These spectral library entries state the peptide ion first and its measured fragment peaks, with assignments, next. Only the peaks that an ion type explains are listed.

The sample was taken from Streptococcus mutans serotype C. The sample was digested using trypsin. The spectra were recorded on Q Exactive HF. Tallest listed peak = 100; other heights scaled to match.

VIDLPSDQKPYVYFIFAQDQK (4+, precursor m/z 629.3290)
185.165 52.38 a(2)+
201.123 18.09 internal ID-CO
213.160 23.15 b(2)+
216.097 7.06 internal DQ-CO
229.118 8.75 internal ID
233.128 5.38 internal PY-CO
233.164 11.86 internal FI-CO
244.093 10.53 internal DQ
257.160 12.92 y(2)-H2O+
258.144 20.44 y(2)-NH3+
261.123 11.33 internal PY
261.160 6.57 internal FI
275.171 19.41 y(2)+
283.143 13.98 internal YF-CO
300.120 5.34 internal PSD
311.136 8.31 internal YF
328.186 78.62 b(3)+
360.192 9.61 internal PYV
390.198 17.69 y(3)+
413.274 11.11 a(4)+
428.178 11.13 internal PSDQ
441.268 8.31 b(4)+
462.198 8.05 internal FAQD
500.246 7.46 y(4)-H2O+
501.230 11.32 y(4)-NH3+
518.258 16.88 y(4)+
556.274 15.95 internal PSDQK
589.294 51.85 y(5)+
719.338 10.81 y(6)-NH3+
736.363 100.00 y(6)+
849.446 25.28 y(7)+
996.514 32.18 y(8)+
1159.574 6.75 y(9)+
1518.770 6.61 b(13)+
Estimated confidence: 99%